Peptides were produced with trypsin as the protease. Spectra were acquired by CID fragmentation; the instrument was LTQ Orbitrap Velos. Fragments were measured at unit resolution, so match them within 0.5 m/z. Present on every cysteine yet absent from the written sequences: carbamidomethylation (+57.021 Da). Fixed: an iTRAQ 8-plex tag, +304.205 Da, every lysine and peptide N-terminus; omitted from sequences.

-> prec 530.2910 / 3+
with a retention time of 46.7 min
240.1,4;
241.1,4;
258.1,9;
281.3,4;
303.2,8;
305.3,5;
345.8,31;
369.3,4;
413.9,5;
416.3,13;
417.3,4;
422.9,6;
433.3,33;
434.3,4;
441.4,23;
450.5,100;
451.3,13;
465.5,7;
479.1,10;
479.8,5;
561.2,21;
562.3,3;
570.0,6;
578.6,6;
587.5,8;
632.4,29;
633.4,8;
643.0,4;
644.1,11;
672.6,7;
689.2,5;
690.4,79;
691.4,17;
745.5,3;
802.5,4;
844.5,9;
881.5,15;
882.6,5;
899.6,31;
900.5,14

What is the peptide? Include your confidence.
QQEPGLTDLGAR - 99%

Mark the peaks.
450.5 is y9++ | 690.4 is b3 | 433.3 is b1 | 345.8 is b3++ | 899.6 is y9 | 632.4 is y6 | 441.4 is y9-H2O++ | 691.4 is b3 M+1 | 881.5 is y9-H2O | 900.5 is y9 M+1 | 416.3 is y4 | 644.1 is b9++ | 844.5 is b5 | 303.2 is y3 | 587.5 is b8++ | 633.4 is y6 M+1 | 882.6 is y9-H2O M+1 | 434.3 is b1 M+1 | 417.3 is y4 M+1 | 802.5 is y8 | 745.5 is y7

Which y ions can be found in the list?
y3, y4, y6, y7, y8 and y9.

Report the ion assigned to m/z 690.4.
m/z 690.4: b3, the first 3 residues (QQE), charge 1+.

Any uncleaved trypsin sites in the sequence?
It has none.

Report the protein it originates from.
NCK-associated protein 5-like (Nckap5l, A0A0G2K5W1, Rattus norvegicus), residues 814 to 825; it is shared, with other genes numbering 1.